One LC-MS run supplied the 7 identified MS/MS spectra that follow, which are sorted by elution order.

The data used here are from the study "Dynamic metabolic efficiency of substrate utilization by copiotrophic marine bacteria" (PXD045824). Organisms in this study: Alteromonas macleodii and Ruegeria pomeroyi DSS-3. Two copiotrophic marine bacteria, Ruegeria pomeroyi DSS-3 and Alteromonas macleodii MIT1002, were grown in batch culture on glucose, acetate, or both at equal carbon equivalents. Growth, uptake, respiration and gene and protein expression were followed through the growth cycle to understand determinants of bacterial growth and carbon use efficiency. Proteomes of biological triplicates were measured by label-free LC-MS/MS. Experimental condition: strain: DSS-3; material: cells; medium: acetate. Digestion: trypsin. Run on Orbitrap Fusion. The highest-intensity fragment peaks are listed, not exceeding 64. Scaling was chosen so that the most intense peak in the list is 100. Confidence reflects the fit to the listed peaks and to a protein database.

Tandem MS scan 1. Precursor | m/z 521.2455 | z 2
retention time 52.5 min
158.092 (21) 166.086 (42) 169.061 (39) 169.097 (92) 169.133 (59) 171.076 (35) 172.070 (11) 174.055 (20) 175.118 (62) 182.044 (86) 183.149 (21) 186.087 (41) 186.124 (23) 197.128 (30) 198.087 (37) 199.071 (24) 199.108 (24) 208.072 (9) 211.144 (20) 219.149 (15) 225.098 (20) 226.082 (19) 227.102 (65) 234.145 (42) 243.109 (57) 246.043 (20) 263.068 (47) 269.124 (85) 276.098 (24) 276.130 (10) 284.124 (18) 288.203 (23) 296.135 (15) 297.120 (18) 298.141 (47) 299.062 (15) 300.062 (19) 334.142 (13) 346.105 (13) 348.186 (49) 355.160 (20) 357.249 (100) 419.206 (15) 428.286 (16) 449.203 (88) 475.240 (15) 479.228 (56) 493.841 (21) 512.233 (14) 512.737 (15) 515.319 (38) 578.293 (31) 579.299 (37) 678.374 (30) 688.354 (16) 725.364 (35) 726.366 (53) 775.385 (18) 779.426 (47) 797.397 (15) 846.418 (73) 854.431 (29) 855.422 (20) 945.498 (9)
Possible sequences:
* DM[+15.9949]TYSAPLK (fairly high, 90%)
Modified residues: oxidation on M2
Source protein: DNA-directed RNA polymerase subunit beta (rpoB, Q5LMQ5)
Precursor neutral mass: 1040.476 Da
Order not shown by the fragments: D1-M2, P7-K9
Assigned peaks: 199.071 [b2-CH4SO] | 263.068 [b2] | 346.105 [b3-H2O] | 357.249 [y3] | 428.286 [y4] | 512.737 [precursor-NH3++] | 515.319 [y5] | 678.374 [y6] | 779.426 [y7]

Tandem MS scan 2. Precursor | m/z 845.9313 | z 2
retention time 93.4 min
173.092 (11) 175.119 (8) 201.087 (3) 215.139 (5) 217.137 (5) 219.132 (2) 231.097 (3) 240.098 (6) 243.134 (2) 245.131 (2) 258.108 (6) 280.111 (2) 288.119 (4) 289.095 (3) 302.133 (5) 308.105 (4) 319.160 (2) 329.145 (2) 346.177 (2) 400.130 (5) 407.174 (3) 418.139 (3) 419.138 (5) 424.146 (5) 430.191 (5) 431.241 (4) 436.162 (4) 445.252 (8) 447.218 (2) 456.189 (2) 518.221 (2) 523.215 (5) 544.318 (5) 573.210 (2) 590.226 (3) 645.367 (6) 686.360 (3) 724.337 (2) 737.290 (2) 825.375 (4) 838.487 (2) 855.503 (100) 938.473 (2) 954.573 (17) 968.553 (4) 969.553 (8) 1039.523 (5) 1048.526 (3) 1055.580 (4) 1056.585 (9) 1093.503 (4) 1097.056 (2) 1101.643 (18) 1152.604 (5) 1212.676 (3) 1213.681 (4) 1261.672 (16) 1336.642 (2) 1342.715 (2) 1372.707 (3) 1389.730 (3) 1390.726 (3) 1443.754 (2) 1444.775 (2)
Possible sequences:
* TAEQC[+57.0215]FVPLTVGGGVR (high, 99%)
Modified residues: carbamidomethylation on C5
Source protein: Imidazole glycerol phosphate synthase subunit HisF (hisF, Q5LU99)
Precursor neutral mass: 1689.848 Da
Order not shown by the fragments: T1-A2, P8-L9, G12-V15
Assigned peaks: 173.092 [b2] | 175.119 [y1] | 201.087 [internal-AE] | 215.139 [internal-LT] | 240.098 [internal-EQ-H2O] | 258.108 [internal-EQ] | 280.111 [internal-C[+57.0215]F-CO] | 289.095 [internal-QC[+57.0215]] | 302.133 [b3] | 308.105 [internal-C[+57.0215]F] | 329.145 [internal-AEQ] | 400.130 [internal-EQC[+57.0215]-H2O] | 407.174 [internal-C[+57.0215]FV] | 418.139 [internal-EQC[+57.0215]] | 430.191 [b4] | 436.162 [internal-QC[+57.0215]F] | 445.252 [y5] | 544.318 [y6] | 590.226 [b5] | 645.367 [y7] | 686.360 [y13-H2O++] | 737.290 [b6] | 855.503 [y9] | 954.573 [y10] | 1101.643 [y11] | 1261.672 [y12] | 1372.707 [y13-NH3] | 1389.730 [y13] | 1390.726 [y13 isotope]

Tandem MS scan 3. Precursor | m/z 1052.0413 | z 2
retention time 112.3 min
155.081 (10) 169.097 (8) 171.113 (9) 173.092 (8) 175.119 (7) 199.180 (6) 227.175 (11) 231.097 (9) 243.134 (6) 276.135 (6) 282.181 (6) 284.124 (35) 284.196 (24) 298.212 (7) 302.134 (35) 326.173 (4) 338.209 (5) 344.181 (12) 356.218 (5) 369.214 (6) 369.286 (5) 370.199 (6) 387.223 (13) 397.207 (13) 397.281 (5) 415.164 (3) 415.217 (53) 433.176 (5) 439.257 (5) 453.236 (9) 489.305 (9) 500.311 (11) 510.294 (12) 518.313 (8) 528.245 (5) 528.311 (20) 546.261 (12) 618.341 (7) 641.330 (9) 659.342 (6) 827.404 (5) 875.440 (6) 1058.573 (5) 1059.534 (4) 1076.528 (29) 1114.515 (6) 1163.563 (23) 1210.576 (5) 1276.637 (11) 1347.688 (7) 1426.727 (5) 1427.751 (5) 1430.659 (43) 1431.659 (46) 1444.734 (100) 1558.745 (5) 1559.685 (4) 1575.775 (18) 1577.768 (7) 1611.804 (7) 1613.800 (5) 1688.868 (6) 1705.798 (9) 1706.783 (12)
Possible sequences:
* ATEILMPALSPTMEEGTLAK (high, 99%)
Modified residues: none
Source protein: Pyruvate dehydrogenase E1 component subunit beta (pdhB, Q5LR88)
Precursor neutral mass: 2102.068 Da
Order not shown by the fragments: A1-T2, P11-E14, G16-K20
Assigned peaks: 155.081 [b2-H2O] | 169.097 [internal-PA] | 173.092 [b2] | 199.180 [internal-IL-CO] | 227.175 [internal-IL] | 231.097 [internal-TE] | 243.134 [internal-EI] | 282.181 [internal-PAL] | 284.124 [b3-H2O] | 302.134 [b3] | 326.173 [internal-TEI-H2O] | 338.209 [internal-EIL-H2O] | 344.181 [internal-TEI] | 356.218 [internal-EIL] | 369.214 [internal-PALS] | 387.223 [a4] | 397.207 [b4-H2O] | 415.217 [b4] | 489.305 [y5] | 500.311 [a5] | 510.294 [b5-H2O] | 528.311 [b5] | 618.341 [y6] | 641.330 [b6-H2O] | 659.342 [b6] | 1076.528 [y10] | 1163.563 [y11] | 1276.637 [y12] | 1347.688 [y13] | 1426.727 [y14-H2O] | 1444.734 [y14] | 1558.745 [y15-NH3] | 1575.775 [y15] | 1688.868 [y16]
Likely interfering peptide: VALIFQPAEEEGGGADIMVR, 2+, precursor 1051.53. Ions: 171.113 [b2] | 175.119 [y1] | 284.196 [b3] | 397.281 [b4] | 518.313 [y4] | 875.440 [y9] | 1430.659 [y14]

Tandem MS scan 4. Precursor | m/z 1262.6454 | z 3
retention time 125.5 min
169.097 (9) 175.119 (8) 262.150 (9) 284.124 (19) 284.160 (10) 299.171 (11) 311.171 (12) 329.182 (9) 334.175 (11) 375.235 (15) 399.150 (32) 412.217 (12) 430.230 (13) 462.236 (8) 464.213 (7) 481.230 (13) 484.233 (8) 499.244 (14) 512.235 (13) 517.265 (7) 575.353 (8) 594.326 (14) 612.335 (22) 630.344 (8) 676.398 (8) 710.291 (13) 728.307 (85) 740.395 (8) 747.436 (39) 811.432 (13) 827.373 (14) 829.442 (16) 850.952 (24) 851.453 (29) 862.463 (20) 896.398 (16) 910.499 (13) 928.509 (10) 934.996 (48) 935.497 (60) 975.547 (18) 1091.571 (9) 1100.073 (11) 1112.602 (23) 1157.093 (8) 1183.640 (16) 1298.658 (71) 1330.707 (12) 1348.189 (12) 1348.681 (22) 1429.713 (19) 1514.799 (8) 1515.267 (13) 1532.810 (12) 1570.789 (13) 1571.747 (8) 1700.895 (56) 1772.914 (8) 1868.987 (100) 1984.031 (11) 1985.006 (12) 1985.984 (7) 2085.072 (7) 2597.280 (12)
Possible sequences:
* AGSITSIQAVYVPADDLTDPAPATTFAHLDATTVLSR (high, 99%)
Modified residues: none
Source protein: ATP synthase subunit beta (atpD, Q5LNP1)
Precursor neutral mass: 3784.914 Da
Order not shown by the fragments: A1-I4, Q8-A9, P13-D15, D16-L17, T18-D19, P20-A21, P22-A23, T33-V34
Assigned peaks: 169.097 [internal-PA] | 175.119 [y1] | 262.150 [y2] | 284.124 [internal-PAD] | 299.171 [internal-QAV] | 311.171 [b4-H2O] | 329.182 [b4] | 334.175 [internal-AVY] | 375.235 [y3] | 399.150 [internal-PADD] | 412.217 [b5-H2O] | 430.230 [b5] | 462.236 [internal-QAVY] | 512.235 [internal-PADDL] | 517.265 [b6] | 575.353 [y5] | 612.335 [b7-H2O] | 630.344 [b7] | 676.398 [y6] | 740.395 [b8-H2O] | 747.436 [y7] | 811.432 [b9-H2O] | 829.442 [b9] | 850.952 [y16++] | 851.453 [y16++ isotope] | 862.463 [y8] | 910.499 [b10-H2O] | 928.509 [b10] | 934.996 [y18++] | 935.497 [y18++ isotope] | 975.547 [y9] | 1091.571 [b11] | 1112.602 [y10] | 1157.093 [y22++] | 1183.640 [y11] | 1298.658 [y25++] | 1330.707 [y12] | 1348.189 [y26++] | 1348.681 [y26++ isotope] | 1429.713 [y27++] | 1514.799 [y14-H2O] | 1532.810 [y14] | 1571.747 [b16-NH3] | 1700.895 [y16] | 1868.987 [y18] | 2085.072 [y20]

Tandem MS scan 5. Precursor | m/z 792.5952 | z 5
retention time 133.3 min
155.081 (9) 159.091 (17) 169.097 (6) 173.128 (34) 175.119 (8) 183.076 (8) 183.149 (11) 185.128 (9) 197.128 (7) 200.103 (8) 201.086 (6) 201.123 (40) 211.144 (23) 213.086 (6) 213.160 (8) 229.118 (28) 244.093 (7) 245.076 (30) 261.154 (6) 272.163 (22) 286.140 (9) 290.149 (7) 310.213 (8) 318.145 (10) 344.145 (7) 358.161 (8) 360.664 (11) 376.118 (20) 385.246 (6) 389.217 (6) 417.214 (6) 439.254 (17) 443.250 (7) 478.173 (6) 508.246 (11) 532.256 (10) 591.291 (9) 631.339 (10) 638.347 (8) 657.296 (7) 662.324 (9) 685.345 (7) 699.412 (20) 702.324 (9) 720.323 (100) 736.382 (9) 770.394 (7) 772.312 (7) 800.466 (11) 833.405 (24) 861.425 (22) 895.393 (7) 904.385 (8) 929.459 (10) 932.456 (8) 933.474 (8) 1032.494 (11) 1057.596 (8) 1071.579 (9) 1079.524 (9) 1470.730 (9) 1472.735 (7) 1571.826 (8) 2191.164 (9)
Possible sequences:
* TVALETAQDPITC[+57.0215]NAIC[+57.0215]PGYVLTPLVEAQIPDTMEK (fairly high, 90%)
Modified residues: carbamidomethylation on C13 and carbamidomethylation on C17
Source protein: D-beta-hydroxybutyrate dehydrogenase (bdh-1, Q5LRR0)
Precursor neutral mass: 3957.940 Da
Order not shown by the fragments: T1-V2, E5-D9, P10-L22, P24-E27, A28-Q29, P31-D32, T33-K36
Assigned peaks: 173.128 [a2] | 201.123 [b2] | 272.163 [b3] | 310.213 [internal-PLV] | 318.145 [internal-PGY] | 360.664 [y6++] | 385.246 [b4] | 417.214 [y7++] | 439.254 [internal-PLVE] | 478.173 [internal-C[+57.0215]PGY] | 508.246 [y4] | 638.347 [internal-PLVEAQ] | 702.324 [y6-H2O] | 720.323 [y6] | 833.405 [y7] | 929.459 [b9] | 1032.494 [y9] | 1470.730 [y13] | 1571.826 [y14]
Likely interfering peptide: DEMVTQDVIFAATGVTGGSLLPR, 3+, precursor 793.08. Ions: 175.119 [y1] | 245.076 [b2] | 376.118 [b3] | 699.412 [y7] | 800.466 [y8] | 1057.596 [y11]

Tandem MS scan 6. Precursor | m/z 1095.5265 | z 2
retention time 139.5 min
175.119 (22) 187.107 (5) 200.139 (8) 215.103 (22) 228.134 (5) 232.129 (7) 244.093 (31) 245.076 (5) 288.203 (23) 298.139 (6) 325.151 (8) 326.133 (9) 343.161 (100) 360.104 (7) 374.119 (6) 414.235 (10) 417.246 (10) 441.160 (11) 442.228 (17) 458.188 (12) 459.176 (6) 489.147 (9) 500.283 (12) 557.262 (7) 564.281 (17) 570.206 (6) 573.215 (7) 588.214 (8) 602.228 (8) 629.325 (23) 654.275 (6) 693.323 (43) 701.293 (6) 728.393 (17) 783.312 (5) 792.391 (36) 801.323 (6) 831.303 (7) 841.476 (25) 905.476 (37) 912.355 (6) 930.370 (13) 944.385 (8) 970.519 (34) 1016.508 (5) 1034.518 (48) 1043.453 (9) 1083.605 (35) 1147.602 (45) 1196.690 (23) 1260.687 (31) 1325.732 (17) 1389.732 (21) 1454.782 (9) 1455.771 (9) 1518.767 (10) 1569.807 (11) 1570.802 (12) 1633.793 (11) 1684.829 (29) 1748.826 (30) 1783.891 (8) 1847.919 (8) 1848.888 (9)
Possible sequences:
* VDQVDDEELLELVEM[+15.9949]EIR (high, 99%)
Modified residues: oxidation on M15
Source protein: Elongation factor Tu (tuf1, Q5LMR5)
Precursor neutral mass: 2189.038 Da
Order not shown by the fragments: V1-D2
Assigned peaks: 175.119 [y1] | 187.107 [a2] | 200.139 [internal-QV-CO] | 215.103 [b2] | 228.134 [internal-QV] | 244.093 [internal-DQ] | 245.076 [internal-DE] | 288.203 [y2] | 325.151 [b3-H2O] | 326.133 [b3-NH3] | 343.161 [b3] | 360.104 [internal-DDE] | 374.119 [internal-DEE] | 414.235 [a4] | 417.246 [y3] | 442.228 [b4] | 458.188 [internal-DQVD] | 489.147 [internal-DDEE] | 500.283 [y4-CH4SO] | 557.262 [b5] | 564.281 [y4] | 629.325 [y5-CH4SO] | 654.275 [b6-H2O] | 693.323 [y5] | 728.393 [y6-CH4SO] | 783.312 [b7-H2O] | 792.391 [y6] | 801.323 [b7] | 841.476 [y7-CH4SO] | 905.476 [y7] | 912.355 [b8-H2O] | 930.370 [b8] | 970.519 [y8-CH4SO] | 1016.508 [y8-H2O] | 1034.518 [y8] | 1043.453 [b9] | 1083.605 [y9-CH4SO] | 1147.602 [y9] | 1196.690 [y10-CH4SO] | 1260.687 [y10] | 1325.732 [y11-CH4SO] | 1389.732 [y11] | 1454.782 [y12-CH4SO] | 1518.767 [y12] | 1569.807 [y13-CH4SO] | 1570.802 [y13-CH4SO isotope] | 1633.793 [y13] | 1684.829 [y14-CH4SO] | 1748.826 [y14] | 1783.891 [y15-CH4SO]

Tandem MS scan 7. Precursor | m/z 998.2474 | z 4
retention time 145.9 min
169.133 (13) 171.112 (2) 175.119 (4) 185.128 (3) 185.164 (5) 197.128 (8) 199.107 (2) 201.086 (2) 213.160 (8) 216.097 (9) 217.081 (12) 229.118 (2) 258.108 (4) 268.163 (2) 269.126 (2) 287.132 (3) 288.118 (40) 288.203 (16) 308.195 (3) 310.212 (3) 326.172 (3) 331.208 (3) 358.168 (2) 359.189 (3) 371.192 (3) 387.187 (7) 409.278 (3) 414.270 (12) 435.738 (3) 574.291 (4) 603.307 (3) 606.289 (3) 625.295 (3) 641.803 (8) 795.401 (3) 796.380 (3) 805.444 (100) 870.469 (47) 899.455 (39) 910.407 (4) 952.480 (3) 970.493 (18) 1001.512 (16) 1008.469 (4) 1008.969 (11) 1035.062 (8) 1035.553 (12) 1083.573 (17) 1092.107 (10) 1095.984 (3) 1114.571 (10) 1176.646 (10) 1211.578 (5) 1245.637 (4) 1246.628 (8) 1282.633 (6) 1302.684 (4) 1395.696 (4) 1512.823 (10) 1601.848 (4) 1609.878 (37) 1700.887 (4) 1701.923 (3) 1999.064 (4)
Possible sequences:
* VLPVPMMNIINGGEHADNPIDIQEFMIMPVAAEDIR (fairly high, 90%)
Modified residues: none
Source protein: Enolase (eno, Q5LQL4)
Precursor neutral mass: 3988.960 Da
Order not shown by the fragments: V1-L2, P5-F25, M26-I27, P29-A31, A32-D34
Assigned peaks: 175.119 [y1] | 185.164 [a2] | 213.160 [b2] | 288.203 [y2] | 310.212 [b3] | 409.278 [b4] | 435.738 [y8++] | 603.307 [y5] | 870.469 [y8] | 1001.512 [y9] | 1245.637 [y11]
Likely interfering peptide: SEAVPPIVEEALEAFPGLK, 2+, precursor 998.54. Ions: 217.081 [b2] | 288.118 [b3] | 387.187 [b4] | 414.270 [y4] | 1302.684 [y12] | 1512.823 [y14] | 1609.878 [y15]